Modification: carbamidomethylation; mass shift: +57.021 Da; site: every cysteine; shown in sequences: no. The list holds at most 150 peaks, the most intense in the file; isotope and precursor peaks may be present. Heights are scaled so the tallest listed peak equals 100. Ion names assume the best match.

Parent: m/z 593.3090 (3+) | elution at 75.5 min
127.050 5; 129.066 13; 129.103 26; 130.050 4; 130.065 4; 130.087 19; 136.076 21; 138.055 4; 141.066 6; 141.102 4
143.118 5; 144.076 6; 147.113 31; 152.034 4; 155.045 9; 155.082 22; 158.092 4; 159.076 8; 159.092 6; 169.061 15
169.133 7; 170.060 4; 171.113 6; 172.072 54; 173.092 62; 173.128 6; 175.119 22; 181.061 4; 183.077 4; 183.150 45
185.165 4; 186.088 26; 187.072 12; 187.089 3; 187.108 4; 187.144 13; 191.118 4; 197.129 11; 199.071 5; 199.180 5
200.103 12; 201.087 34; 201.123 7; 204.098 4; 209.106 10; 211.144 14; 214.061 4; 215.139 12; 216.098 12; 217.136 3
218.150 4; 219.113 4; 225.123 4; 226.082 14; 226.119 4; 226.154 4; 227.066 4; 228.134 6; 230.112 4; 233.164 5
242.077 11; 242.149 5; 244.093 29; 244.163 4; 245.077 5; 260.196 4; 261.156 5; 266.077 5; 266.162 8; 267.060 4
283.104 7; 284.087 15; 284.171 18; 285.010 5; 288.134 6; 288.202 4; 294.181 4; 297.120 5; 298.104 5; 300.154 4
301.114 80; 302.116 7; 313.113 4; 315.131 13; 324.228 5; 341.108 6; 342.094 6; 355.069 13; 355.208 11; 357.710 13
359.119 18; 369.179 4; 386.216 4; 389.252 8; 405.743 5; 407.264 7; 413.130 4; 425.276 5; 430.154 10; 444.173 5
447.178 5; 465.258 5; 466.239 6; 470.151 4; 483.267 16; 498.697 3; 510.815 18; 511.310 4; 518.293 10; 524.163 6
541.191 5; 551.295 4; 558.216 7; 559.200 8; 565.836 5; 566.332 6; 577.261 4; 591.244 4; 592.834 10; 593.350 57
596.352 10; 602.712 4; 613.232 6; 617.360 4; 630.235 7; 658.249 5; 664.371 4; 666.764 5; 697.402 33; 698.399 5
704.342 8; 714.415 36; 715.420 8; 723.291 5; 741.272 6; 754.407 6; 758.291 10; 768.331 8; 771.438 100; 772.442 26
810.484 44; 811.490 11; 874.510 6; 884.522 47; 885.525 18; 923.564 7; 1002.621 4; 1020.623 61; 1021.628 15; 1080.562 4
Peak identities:
ion	m/z
y1 +K	147.113
y2 +H	284.171
y3 +A	355.208
y4 +Q	483.267
y5 +I	596.352
y6 +T	697.402
y7 +L	810.484
y7^2+	405.743
y8 +I	923.564
y9 +P	1020.623
y9^2+	510.815
b2 +AE	201.087
b3 +N	315.131
b4 +E	444.173
b5 +D	559.200
b6 +A	630.235
b7 +Q	758.291
y1-H2O	129.103
y1-NH3	130.087
y2-H2O	266.162
y4-H2O	465.258
y4-NH3	466.239
y9-H2O	1002.621
y10-H2O^2+	565.836
y10-NH3^2+	566.332
b2-H2O	183.077
b3-H2O	297.120
b3-NH3	298.104
b5-H2O	541.191
b7-NH3	741.272
a2	173.092
internal-PIL	324.228
internal-NED-H2O	341.108
internal-NED	359.119
internal-PILT	425.276
internal-NEDA	430.154
y6 M+1	698.399
y7 M+1	811.490
y9 M+1	1021.628
Interpretation: AENEDAQPILTIQAHK (confidence 0.99)
Modifications: none; Formula: C76H124N22O27; Matched intensity: 33%; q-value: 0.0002; Precursor neutral mass: 1776.905 Da; Residues the ladder does not order: A1-E2

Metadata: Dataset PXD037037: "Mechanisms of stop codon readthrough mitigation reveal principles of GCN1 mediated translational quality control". Organisms in this study: Caenorhabditis elegans and Homo sapiens. Proteins were subjected to digestion with trypsin. Data were collected with HCD fragmentation on Q Exactive HF.